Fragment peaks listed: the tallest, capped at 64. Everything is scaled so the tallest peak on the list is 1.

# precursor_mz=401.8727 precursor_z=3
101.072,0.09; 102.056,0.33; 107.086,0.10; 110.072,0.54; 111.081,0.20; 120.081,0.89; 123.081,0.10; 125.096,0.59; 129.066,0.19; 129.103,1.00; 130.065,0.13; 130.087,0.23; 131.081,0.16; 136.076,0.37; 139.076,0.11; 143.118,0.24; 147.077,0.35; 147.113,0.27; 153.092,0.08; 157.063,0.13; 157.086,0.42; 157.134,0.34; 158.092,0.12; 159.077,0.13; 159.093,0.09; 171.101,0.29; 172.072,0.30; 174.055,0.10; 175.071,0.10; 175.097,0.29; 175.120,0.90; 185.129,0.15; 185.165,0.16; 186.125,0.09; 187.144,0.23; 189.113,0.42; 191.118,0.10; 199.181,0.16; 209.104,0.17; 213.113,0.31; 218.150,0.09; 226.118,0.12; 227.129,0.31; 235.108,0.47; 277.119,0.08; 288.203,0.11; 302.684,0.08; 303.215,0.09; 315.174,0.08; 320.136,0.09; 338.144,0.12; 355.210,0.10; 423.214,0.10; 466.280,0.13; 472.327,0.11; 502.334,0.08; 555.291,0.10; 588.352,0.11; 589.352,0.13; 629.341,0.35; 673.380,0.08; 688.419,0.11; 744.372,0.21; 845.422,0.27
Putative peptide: SSALTDYYKR
Posterior probability: 0.99
Next best: none found
PTMs: none | Formula: C53H82N14O18 | Share of listed intensity explained: 22% | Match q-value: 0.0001 | Protein's organism: Neurospora crassa | Precursor neutral mass: 1202.596 Da | Residues whose order the peaks leave open: A3-L4
Ion assignments:
101.072,0.09 [n/a]; 102.056,0.33 [n/a]; 107.086,0.10 [n/a]; 110.072,0.54 [n/a]; 111.081,0.20 [n/a]; 120.081,0.89 [n/a]; 123.081,0.10 [n/a]; 125.096,0.59 [n/a]; 129.066,0.19 [n/a]; 129.103,1.00 [n/a]; 130.065,0.13 [n/a]; 130.087,0.23 [n/a]; 131.081,0.16 [n/a]; 136.076,0.37 [imm. Y]; 139.076,0.11 [n/a]; 143.118,0.24 [n/a]; 147.077,0.35 [a2]; 147.113,0.27 [n/a]; 153.092,0.08 [n/a]; 157.063,0.13 [b2-H2O]; 157.086,0.42 [n/a]; 157.134,0.34 [n/a]; 158.092,0.12 [y1-NH3]; 159.077,0.13 [n/a]; 159.093,0.09 [n/a]; 171.101,0.29 [n/a]; 172.072,0.30 [n/a]; 174.055,0.10 [n/a]; 175.071,0.10 [b2]; 175.097,0.29 [n/a]; 175.120,0.90 [y1]; 185.129,0.15 [n/a]; 185.165,0.16 [n/a]; 186.125,0.09 [n/a]; 187.144,0.23 [n/a]; 189.113,0.42 [n/a]; 191.118,0.10 [n/a]; 199.181,0.16 [n/a]; 209.104,0.17 [n/a]; 213.113,0.31 [n/a]; 218.150,0.09 [n/a]; 226.118,0.12 [n/a]; 227.129,0.31 [n/a]; 235.108,0.47 [n/a]; 277.119,0.08 [n/a]; 288.203,0.11 [n/a]; 302.684,0.08 [n/a]; 303.215,0.09 [y2]; 315.174,0.08 [y4++]; 320.136,0.09 [n/a]; 338.144,0.12 [n/a]; 355.210,0.10 [n/a]; 423.214,0.10 [y6++]; 466.280,0.13 [y3]; 472.327,0.11 [n/a]; 502.334,0.08 [n/a]; 555.291,0.10 [n/a]; 588.352,0.11 [n/a]; 589.352,0.13 [n/a]; 629.341,0.35 [y4]; 673.380,0.08 [n/a]; 688.419,0.11 [n/a]; 744.372,0.21 [y5]; 845.422,0.27 [y6]

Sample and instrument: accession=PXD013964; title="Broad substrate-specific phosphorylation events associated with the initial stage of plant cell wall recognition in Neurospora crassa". organism=Neurospora crassa. Proteins were cut into peptides with trypsin. Which instrument? Q Exactive.